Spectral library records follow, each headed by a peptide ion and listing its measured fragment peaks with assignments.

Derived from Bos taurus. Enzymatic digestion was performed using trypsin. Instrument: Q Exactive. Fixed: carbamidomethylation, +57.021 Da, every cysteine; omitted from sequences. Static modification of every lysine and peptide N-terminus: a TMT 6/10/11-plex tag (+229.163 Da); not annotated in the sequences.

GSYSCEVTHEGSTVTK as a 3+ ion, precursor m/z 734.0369
102.056[10] = Imm-E
110.072[100] = Imm-H
133.043[8] = Imm-C(cam)
136.076[20] = Imm-Y
156.124[6]
175.119[19]
188.160[8]
230.171[63] = whole tag
239.114[13] = int(TH)
248.181[100]
267.109[8] = int(HE)
273.213[5]
301.208[11]
376.276[16] = y1
477.324[22] = y2
537.289[7] = b3
544.302[7] = y8^2
576.393[11] = y3
624.319[9] = b4
625.785[6] = b9^2
677.440[8] = y4
690.308[8] = b10^2
699.337[23]
707.401[17]
729.887[6]
730.142[5]
745.743[9]
764.478[6] = y5
784.348[8] = b5
813.379[9]
814.364[23]
821.494[26] = y6
885.397[8] = a6
896.133[5]
913.393[28] = b6
926.151[11]
950.536[15] = y7
1012.461[13] = b7
1095.499[7] = b8-H2O
1113.510[15] = b8
Estimated probability: 99%